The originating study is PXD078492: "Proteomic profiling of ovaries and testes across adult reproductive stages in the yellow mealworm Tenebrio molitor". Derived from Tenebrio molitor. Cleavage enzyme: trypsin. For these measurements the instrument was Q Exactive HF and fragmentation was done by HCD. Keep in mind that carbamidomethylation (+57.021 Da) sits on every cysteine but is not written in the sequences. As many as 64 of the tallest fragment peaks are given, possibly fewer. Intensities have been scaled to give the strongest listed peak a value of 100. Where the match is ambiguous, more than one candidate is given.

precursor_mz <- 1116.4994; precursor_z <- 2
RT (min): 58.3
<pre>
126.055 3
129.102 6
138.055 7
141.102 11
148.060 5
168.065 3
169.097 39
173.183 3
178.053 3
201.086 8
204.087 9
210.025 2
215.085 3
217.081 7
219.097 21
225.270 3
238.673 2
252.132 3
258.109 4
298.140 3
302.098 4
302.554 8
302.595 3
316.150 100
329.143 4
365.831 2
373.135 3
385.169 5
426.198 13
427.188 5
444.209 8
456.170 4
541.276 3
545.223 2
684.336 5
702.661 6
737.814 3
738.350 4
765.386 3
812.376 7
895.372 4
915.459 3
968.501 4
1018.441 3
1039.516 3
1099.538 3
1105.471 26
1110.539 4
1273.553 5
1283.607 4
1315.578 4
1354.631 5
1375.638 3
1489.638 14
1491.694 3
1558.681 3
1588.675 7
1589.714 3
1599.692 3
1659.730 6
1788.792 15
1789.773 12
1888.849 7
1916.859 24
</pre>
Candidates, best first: {"SETSSAEDAARPATDVAEQPAE": "fairly high"}
Modifications: none | Theoretical neutral mass: 2230.9826 Da | Precursor error: +0.7 ppm | Share of listed intensity explained: 66% | Source protein: Actin interacting protein 3-like C-terminal domain-containing protein (GEV33_006913, A0A8J6HJN3) | Position in protein: 1066-1087 | Precursor neutral mass: 2230.984 Da | Order taken from the database: S1-E2, T3-A10, P12-A13, T14-D15, V16-A17
Fragment matches:
148.060: y1
219.097: y2
316.150: y3
444.209: y4
1283.607: y12
217.081: b2
1105.471: b11
1273.553: b13
1489.638: b15
1659.730: b17
1788.792: b18
1916.859: b19
201.086: y2-H2O
298.140: y3-H2O
426.198: y4-H2O
545.223: b6-H2O
1888.849: a19
141.102: PA-CO internal
169.097: PA internal
258.109: EQ internal
329.143: AEQ internal
385.169: PATD internal